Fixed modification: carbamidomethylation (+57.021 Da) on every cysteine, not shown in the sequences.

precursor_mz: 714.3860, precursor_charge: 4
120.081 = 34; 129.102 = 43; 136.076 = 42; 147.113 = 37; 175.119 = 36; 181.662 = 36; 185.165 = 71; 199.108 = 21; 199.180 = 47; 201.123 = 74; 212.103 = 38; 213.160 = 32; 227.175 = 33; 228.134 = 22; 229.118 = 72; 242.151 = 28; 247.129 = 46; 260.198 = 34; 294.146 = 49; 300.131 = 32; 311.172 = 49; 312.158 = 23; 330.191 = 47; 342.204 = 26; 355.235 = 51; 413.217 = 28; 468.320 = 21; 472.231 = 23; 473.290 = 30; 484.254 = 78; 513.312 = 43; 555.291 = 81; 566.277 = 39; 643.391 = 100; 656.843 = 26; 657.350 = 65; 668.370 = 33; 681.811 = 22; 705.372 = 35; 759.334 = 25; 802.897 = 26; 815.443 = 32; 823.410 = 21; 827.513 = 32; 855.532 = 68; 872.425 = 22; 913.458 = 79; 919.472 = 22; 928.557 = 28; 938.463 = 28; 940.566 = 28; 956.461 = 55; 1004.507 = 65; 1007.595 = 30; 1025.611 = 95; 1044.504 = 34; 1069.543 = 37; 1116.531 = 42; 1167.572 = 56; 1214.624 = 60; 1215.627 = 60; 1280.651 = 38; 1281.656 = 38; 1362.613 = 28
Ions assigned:
mz,ion
175.119,y1 +R
473.290,y4 +QVA
643.391,y6 +GL
827.513,y8 +LA
928.557,y9 +T
1025.611,y10 +P
513.312,y10++
227.175,b2 +IL
355.235,b4 +AG
468.320,b5 +L
802.897,b16++
1007.595,y10-H2O
199.180,a2
212.103,internal GGP
242.151,internal LAG
300.131,internal GQGG
Candidate: ILAGLPDQRPDEGQGGPGAPTLAGLQVAR
Est. probability: 90%
Chemical formula: C123H204N38O40; Error: +1.8 ppm; Share of listed intensity explained: 25%; Bonds covered: 10 of 28; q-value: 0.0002; Precursor neutral mass: 2853.515 Da; Residues the ladder does not order: A3-G4, P6-G16, P17-A19, L22-A23, G24-L25, Q26-A28

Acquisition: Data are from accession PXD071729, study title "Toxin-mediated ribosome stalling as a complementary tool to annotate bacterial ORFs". Biological source: Mycobacterium tuberculosis H37Rv. Proteins were digested with trypsin. Analysis was carried out on Orbitrap Eclipse.